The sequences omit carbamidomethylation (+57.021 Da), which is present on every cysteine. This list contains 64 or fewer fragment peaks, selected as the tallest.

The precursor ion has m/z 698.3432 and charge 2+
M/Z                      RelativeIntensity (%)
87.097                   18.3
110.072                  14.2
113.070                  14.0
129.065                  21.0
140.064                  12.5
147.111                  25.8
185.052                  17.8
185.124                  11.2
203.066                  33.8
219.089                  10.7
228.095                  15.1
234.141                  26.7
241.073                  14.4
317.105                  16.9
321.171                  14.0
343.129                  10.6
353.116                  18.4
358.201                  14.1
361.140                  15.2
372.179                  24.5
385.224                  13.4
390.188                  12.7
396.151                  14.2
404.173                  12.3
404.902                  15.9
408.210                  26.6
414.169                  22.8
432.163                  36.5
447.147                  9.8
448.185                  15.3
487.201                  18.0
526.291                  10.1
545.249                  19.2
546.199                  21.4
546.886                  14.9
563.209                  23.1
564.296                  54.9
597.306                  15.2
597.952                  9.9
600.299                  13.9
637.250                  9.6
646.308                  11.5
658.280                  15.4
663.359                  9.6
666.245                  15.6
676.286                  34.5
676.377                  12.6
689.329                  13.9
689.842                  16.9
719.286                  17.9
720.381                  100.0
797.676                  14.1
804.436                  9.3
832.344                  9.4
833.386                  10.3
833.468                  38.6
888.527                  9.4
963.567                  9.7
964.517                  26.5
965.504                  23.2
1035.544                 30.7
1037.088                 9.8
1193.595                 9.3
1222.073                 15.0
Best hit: DSGTAMLGVGVSSSK [99%]
Modified residues: none; Bond coverage: 11 of 14; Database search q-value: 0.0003; Observed mass: 1394.672 Da; Order not fixed by the main ion series: D1-S2, G3-T4, G10-V11
Explained peaks: 147.111 -> y1, 234.141 -> y2, 321.171 -> y3, 408.210 -> y4, 564.296 -> y6, 663.359 -> y7, 720.381 -> y8, 833.468 -> y9, 964.517 -> y10, 1035.544 -> y11, 1193.595 -> y13, 597.306 -> y13^2, 203.066 -> b2, 361.140 -> b4, 432.163 -> b5, 563.209 -> b6, 676.286 -> b7, 390.188 -> y4-H2O, 185.052 -> b2-H2O, 343.129 -> b4-H2O, 414.169 -> b5-H2O, 658.280 -> b7-H2O, 404.173 -> a5, 689.329 -> p-H2O^2, 689.842 -> p-NH3^2

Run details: The sample comes from Morus alba. Sample details: material: suspension culture cells; extract: total protein, phenol extraction, tryptic digest. The digesting enzyme was trypsin. Fragmentation by CID; spectra measured on 6550 iFunnel Q-TOF LC/MS.